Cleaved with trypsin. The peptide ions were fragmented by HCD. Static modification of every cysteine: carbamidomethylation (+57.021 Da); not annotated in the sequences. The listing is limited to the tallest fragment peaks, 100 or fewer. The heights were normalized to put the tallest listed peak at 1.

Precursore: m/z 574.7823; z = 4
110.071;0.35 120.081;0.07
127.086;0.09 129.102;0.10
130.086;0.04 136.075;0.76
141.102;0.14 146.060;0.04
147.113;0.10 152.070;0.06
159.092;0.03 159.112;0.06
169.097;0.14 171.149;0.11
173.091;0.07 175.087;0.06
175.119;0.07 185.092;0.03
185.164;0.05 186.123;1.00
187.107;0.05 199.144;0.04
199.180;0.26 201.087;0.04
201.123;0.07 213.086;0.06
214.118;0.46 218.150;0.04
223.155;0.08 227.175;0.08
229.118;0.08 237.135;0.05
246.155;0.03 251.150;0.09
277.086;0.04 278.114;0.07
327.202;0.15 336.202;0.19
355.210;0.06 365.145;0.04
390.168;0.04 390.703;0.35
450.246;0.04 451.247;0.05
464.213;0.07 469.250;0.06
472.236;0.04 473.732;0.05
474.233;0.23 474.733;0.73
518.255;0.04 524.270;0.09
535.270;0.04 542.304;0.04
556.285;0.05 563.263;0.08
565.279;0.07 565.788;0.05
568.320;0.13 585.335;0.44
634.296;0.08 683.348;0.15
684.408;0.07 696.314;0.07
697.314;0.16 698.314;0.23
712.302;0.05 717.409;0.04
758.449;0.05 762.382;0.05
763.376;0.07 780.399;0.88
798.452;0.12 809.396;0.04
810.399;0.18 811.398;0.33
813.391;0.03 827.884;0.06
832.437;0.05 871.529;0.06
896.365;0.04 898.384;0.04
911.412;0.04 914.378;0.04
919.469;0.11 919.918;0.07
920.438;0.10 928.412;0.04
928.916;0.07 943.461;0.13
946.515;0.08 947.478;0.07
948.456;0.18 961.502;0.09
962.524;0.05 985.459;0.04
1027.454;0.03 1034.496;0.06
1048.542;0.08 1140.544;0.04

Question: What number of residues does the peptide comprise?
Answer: Residues: 20.

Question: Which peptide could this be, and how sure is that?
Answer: NVIIW(ox)GNHSSTQYPDVNHAK
Assignment confidence: good

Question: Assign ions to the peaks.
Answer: imm H = 110.071, y1-H2O = 129.102, y1-NH3 = 130.086, imm Y = 136.075, y1 = 147.113, imm W = 159.092, internal-PD-CO = 185.092, a2 = 186.123, internal-II-CO = 199.180, y2-NH3 = 201.123, internal-PD = 213.086, b2 = 214.118, y2 = 218.150, internal-II = 227.175, b3 = 327.202, y3 = 355.210, y7++ = 390.703, y4 = 469.250, y8++ = 472.236, y5 = 568.320, internal-PDVNHA = 634.296, y6 = 683.348, y7-H2O = 762.382, y7-NH3 = 763.376, y7 = 780.399, y15++ = 827.884, y16-H2O++ = 919.918, y16++ = 928.916, y8 = 943.461, y17++ = 985.459

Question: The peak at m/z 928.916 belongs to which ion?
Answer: The peak at m/z 928.916 belongs to y16++, i.e. the last 16 residues (WGNHSSTQYPDVNHAK), charge 2+.

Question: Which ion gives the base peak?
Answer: The annotation at m/z 186.123 is a2, which stands for the first 2 residues (NV), charge 1+, minus CO.